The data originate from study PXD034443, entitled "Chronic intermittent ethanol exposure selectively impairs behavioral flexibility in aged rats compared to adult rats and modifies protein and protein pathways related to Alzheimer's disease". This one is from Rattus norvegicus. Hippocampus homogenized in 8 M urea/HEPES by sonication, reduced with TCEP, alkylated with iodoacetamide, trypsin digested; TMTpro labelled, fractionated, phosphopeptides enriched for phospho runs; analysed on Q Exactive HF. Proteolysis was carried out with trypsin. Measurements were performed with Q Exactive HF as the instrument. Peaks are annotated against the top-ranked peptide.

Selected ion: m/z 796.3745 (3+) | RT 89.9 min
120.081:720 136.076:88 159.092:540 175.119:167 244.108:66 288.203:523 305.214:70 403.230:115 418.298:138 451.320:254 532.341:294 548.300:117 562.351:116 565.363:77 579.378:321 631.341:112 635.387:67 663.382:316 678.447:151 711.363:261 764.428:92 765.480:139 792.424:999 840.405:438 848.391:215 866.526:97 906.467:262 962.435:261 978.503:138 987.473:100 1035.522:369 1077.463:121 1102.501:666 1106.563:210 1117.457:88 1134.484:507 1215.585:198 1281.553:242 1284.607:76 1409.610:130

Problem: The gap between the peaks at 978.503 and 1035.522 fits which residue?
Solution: The difference is 57.019, which corresponds to glycine (G), residue mass 57.021.

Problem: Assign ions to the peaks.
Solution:
175.119 y1
288.203 y2
403.230 y3
631.341 y5
848.391 y7
962.435 y8
1077.463 y9
1134.484 y10
1281.553 y11
1409.610 y13
418.298 b1
532.341 b2
663.382 b3
792.424 b4
978.503 b5
1035.522 b6
1106.563 b7
1117.457 y10-NH3
635.387 a3
764.428 a4
244.108 WG internal
120.081 immonium F
159.092 immonium W
305.214 tag ion

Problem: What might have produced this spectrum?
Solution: [+304.2071]-INMEWGAFGDNGC[+57.0215]LDDIR, probability 99%

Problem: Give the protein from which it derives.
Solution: Hexokinase-1 (Hk1, P05708), residues 705 to 722.

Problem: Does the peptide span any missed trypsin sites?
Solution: No, none.

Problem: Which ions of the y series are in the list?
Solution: y1, y2, y3, y5, y7, y8, y9, y10, y11 and y13.